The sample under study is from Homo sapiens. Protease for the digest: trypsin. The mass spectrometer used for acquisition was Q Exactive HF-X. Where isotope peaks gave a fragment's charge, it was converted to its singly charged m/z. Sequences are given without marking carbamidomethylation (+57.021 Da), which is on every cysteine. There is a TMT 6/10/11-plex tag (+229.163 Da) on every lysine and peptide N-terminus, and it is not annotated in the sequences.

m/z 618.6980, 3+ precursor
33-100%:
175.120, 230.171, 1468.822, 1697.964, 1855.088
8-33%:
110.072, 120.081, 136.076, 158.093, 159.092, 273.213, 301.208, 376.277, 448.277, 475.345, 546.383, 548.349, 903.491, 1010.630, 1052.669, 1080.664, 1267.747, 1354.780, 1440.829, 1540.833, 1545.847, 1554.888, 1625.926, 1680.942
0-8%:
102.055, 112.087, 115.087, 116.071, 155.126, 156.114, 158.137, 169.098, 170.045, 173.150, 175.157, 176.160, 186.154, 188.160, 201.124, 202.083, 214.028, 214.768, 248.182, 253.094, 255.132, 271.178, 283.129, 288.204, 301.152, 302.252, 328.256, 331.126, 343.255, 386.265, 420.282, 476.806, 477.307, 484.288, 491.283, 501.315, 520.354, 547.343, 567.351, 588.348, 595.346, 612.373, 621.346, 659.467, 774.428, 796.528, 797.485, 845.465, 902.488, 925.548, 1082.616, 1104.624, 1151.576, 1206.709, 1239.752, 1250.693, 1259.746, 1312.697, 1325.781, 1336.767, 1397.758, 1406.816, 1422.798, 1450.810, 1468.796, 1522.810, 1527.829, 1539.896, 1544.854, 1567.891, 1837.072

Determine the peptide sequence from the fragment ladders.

For precursor m/z 618.6980 and charge 3+: neutral mass 1853.072 Da.

y ladder from the C-terminus, baseline water + proton = 19.018:
y1 175.120: +156.102 = R
y2 288.204: +113.084 = L/I
y4 501.315: +213.111 = possibly G + R, or N + V
y5 588.348: +87.033 = S
y6 774.428: +186.080 = W
y7 845.465: +71.037 = A
y8 902.488: +57.023 = G
y9 1259.746: +357.258 = K(+229.16)
y10 1406.816: +147.070 = F
MH+ exceeds the last y ion by 447.26, corresponding to possibly A + F, after taking off the terminal +229.16

b-ion series, N-terminus onward, starting at 1.007 (a proton):
b1 301.208: +300.201 = A with the terminal +229.16
b2 448.277: +147.069 = F
b3 595.346: +147.069 = F
b ion 1080.664: +485.318 = possibly K(+229.16) + Q

Partial sequence: AFFKGAWS{213.111}LR. Mass does not tell L from I, so L stands for either.

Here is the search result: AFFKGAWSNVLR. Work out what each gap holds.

- NV: calculated 213.111, observed 213.111
Whole peptide: calculated 1853.072 Da, measured 1853.072.

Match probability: 0.99
What each peak is: 112.087 [R-NH3 immonium]; 120.081 [F immonium]; 158.093 [y1-NH3]; 159.092 [W immonium]; 175.120 [y1]; 230.171 [cleaved tag]; 271.178 [y2-NH3]; 273.213 [a1]; 288.204 [y2]; 301.152 [internal-SNV]; 301.208 [b1]; 420.282 [a2]; 448.277 [b2]; 476.806 [b4 2+]; 484.288 [y4-NH3]; 501.315 [y4]; 567.351 [a3]; 588.348 [y5]; 595.346 [b3]; 774.428 [y6]; 845.465 [y7]; 902.488 [y8]; 1052.669 [a6]; 1080.664 [b6]; 1259.746 [y9]; 1406.816 [y10]